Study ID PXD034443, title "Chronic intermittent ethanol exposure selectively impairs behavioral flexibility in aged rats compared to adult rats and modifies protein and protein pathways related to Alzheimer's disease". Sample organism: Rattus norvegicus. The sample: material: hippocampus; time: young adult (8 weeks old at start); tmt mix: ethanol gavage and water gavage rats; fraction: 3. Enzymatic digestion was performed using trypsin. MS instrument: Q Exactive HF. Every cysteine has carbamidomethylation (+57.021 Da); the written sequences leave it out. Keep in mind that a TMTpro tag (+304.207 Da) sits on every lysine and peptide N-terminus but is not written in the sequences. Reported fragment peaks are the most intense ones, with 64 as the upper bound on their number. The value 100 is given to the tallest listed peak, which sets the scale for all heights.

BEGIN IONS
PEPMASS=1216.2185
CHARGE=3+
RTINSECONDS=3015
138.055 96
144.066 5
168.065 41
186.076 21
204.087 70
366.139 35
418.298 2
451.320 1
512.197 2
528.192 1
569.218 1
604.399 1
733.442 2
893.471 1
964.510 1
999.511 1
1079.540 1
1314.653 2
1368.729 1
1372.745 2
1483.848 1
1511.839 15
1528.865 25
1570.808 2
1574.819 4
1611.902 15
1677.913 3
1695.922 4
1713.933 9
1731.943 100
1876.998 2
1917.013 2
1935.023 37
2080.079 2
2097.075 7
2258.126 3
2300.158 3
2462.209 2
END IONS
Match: LSVECANK with an N-glycan of about 2118 Da, composition not settled
Confidence: probable
Marked peaks: ox HexNAc fragment 138.055, ox HexNAc fragment 144.066, ox HexNAc-2H2O 168.065, ox HexNAc-H2O 186.076, ox HexNAc 204.087, ox HexHexNAc 366.139, b1 418.298, y1 451.320, ox HexHexNAcFuc 512.197, ox Hex2HexNAc 528.192, b3 604.399, b4 733.442, b5 893.471, b6 964.510, Y0 1528.865, Y1 1731.943, Y2 1935.023, Y3 2097.075